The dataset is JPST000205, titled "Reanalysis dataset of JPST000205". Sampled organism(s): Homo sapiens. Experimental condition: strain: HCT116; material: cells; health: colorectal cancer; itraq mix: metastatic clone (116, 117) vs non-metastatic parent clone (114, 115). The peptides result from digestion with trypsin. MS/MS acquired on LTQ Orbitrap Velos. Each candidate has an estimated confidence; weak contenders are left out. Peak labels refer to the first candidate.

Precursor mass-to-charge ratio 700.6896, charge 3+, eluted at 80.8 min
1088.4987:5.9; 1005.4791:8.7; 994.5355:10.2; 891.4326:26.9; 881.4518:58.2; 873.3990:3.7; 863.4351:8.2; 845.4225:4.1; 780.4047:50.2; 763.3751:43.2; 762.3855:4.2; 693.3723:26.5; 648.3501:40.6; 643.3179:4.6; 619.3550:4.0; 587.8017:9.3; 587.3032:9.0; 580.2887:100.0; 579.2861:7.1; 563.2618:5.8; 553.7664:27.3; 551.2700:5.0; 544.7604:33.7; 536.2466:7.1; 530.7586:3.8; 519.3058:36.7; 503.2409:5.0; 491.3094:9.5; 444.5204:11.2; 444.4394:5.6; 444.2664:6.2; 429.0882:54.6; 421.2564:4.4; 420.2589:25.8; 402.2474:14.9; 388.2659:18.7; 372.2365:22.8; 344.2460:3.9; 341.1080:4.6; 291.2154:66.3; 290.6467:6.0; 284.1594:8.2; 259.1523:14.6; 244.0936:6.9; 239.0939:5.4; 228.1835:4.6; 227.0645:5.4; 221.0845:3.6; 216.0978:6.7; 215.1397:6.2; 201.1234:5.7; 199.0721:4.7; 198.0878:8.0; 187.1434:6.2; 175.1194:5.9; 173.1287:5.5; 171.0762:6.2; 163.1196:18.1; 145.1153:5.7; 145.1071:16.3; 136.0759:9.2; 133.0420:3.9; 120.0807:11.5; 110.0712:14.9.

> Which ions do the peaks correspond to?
{"120.0807": "immonium F", "133.0420": "immonium C(cam)", "173.1287": "int. SI-CO", "187.1434": "int. TL-CO", "198.0878": "int. NT-H2O", "201.1234": "int. SI", "215.1397": "int. TL", "216.0978": "int. NT", "244.0936": "int. DQ", "259.1523": "b1", "290.6467": "y3^2", "291.2154": "y1", "372.2365": "b2", "402.2474": "y2-H2O", "420.2589": "y2", "491.3094": "a3", "519.3058": "b3", "563.2618": "y3-NH3", "580.2887": "y3", "648.3501": "b4", "693.3723": "y4", "763.3751": "b5", "780.4047": "y5", "863.4351": "y6-H2O", "881.4518": "y6", "891.4326": "b6", "994.5355": "y7", "1005.4791": "b7"}

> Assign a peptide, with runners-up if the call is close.
(itraq4)-NLFEDQNTLTSIC(cam)EK(itraq4)
Probability correct: 0.99